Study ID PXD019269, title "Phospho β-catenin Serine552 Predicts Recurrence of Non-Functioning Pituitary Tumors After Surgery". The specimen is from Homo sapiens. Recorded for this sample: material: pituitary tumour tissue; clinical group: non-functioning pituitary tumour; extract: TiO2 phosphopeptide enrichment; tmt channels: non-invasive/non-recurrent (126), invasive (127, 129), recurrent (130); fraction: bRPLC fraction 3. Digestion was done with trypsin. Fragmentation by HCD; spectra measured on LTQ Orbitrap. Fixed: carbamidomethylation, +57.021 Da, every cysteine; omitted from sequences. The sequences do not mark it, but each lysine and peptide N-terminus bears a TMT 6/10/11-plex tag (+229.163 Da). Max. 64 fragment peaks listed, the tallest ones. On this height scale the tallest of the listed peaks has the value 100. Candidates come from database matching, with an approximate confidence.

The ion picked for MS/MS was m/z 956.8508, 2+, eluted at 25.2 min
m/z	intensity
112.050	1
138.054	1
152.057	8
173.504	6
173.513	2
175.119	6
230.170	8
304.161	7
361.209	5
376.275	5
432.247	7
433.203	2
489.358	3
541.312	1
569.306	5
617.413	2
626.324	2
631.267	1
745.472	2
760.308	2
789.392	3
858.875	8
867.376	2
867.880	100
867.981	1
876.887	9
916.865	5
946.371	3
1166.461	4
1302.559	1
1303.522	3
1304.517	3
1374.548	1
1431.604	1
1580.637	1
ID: MAHGY[+79.9663]GEES[+79.9663]EEER
ID confidence: high
Calculated mass: 1911.6950 Da | Cleavages seen: 7 of 12 | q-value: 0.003 | Taxon: Homo sapiens
Fragment assignments: [(175.119, "y1"), (230.170, "whole tag"), (304.161, "y2"), (361.209, "b1"), (432.247, "b2"), (433.203, "y3"), (541.312, "a3"), (569.306, "b3"), (626.324, "b4"), (631.267, "y5-H3PO4"), (760.308, "y6-H3PO4"), (946.371, "y8-H3PO4"), (1166.461, "b8-H2O")]